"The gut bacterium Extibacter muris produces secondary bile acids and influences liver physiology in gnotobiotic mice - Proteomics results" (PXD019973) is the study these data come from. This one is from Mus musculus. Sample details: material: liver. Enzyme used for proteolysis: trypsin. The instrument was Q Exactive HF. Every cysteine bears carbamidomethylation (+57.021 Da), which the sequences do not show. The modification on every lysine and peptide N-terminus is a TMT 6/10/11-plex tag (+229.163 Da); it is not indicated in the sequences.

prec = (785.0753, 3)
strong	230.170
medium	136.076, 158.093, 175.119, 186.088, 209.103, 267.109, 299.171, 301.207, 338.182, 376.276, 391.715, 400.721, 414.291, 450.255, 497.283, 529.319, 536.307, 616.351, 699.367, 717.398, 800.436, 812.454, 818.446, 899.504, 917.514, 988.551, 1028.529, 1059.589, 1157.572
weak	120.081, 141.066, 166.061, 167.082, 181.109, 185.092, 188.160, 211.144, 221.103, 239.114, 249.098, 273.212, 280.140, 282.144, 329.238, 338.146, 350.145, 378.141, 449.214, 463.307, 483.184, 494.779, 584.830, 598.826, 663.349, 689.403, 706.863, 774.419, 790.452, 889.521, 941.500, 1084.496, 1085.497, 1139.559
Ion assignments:
ion	m/z
imm(Y)	136.076
internal AH-28	181.109
internal AH	209.103
intact tag	230.170
internal HE-28	239.114
internal HE-18	249.098
internal HE	267.109
a1	273.212
internal AAH	280.140
b1	301.207
internal AHE	338.146
y1	376.276
b2	414.291
internal HESE	483.184
b3	529.319
y2	536.307
b10^2+	598.826
b4	616.351
b11^2+	663.349
a5	689.403
y3	699.367
b12^2+	706.863
b5	717.398
a6	790.452
b6-18	800.436
y4	812.454
b6	818.446
a7	889.521
b7-18	899.504
b7	917.514
y5	941.500
b8	988.551
y6	1028.529
b9	1059.589
y7-18	1139.559
y7	1157.572
Interpretation: ALDSTTVAAHESEIYCK
Probability: 99%
Modified residues: only the fixed ones | Calculated monoisotopic mass: 2352.2037 Da | Precursor error: +0.2 ppm | Bonds covered: 16 of 16 | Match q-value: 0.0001 | Protein: Cysteine and glycine-rich protein 3 (Csrp3, P50462) | Protein positions: 43-59 | Organism: Mus musculus | Observed mass: 2352.204 Da